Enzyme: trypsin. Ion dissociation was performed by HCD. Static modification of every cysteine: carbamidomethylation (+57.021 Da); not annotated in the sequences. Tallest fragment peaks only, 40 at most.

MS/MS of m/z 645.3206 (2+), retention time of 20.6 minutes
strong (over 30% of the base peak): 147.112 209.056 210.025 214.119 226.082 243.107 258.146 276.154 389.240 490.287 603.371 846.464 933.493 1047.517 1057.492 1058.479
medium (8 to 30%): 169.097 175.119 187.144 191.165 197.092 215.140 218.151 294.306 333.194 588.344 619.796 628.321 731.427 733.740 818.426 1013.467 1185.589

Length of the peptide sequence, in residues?
It has 11 residues.

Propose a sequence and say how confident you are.
NQNSDQITLEK
Reliability: 99%
Other candidates: none in contention

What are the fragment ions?
147.11 -> y1 +K, 276.15 -> y2 +E, 389.24 -> y3 +L, 490.29 -> y4 +T, 603.37 -> y5 +I, 731.43 -> y6 +Q, 846.46 -> y7 +D, 933.49 -> y8 +S, 1047.52 -> y9 +N, 243.11 -> b2 +NQ, 258.15 -> y2-H2O, 226.08 -> b2-NH3, 187.14 -> int. IT-CO, 215.14 -> int. IT

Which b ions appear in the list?
b2.